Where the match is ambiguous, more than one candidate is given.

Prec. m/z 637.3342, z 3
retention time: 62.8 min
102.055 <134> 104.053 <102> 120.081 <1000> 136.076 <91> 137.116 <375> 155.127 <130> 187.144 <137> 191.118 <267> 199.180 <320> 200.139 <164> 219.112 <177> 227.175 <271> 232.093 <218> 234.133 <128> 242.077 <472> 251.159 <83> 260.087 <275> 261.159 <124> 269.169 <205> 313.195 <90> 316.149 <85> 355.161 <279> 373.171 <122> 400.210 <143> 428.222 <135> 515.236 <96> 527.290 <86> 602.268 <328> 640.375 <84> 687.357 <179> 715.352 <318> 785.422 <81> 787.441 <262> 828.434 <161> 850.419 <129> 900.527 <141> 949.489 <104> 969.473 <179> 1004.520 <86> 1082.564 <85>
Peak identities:
* 155.13 = y1
* 269.17 = y2
* 400.21 = y3
* 515.24 = y4
* 602.27 = y5
* 715.35 = y6
* 828.43 = y7
* 219.11 = b2
* 969.47 = b8
* 1082.56 = b9
* 137.12 = y1-18
* 251.16 = y2-18
* 191.12 = a2
* 199.18 = internal IL-28
* 227.18 = internal IL
* 316.15 = internal LSD
* 102.06 = E immonium
* 104.05 = M immonium
* 120.08 = F immonium
Peptide call: FAINK(+8)EEEILLSDMNK(+8)
Certainty: very high
Alternatives: none
Molecular formula: C71[13C]12H136N16[15N]4O28S
Theoretical neutral mass: 1908.9838 Da
Precursor error: -1.6 ppm
Matched intensity: 57%
Cleavages seen: 9 of 15
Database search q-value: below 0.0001
Protein: Bifunctional 3'-5' exonuclease/ATP-dependent helicase WRN (WRN, Q14191)
Position in protein: 237-252
Taxon: Homo sapiens

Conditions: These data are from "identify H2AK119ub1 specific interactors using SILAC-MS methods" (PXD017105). The sample is from Homo sapiens. Experimental condition: strain: HEK293T; material: nuclear extract pull-down; extract: mononucleosome pull-down, in-gel digest; bait: H2AK119ub1 mononucleosome and unmodified H2A mononucleosome mixed. Enzyme: trypsin. MS2 spectra: HCD, acquired on Q Exactive.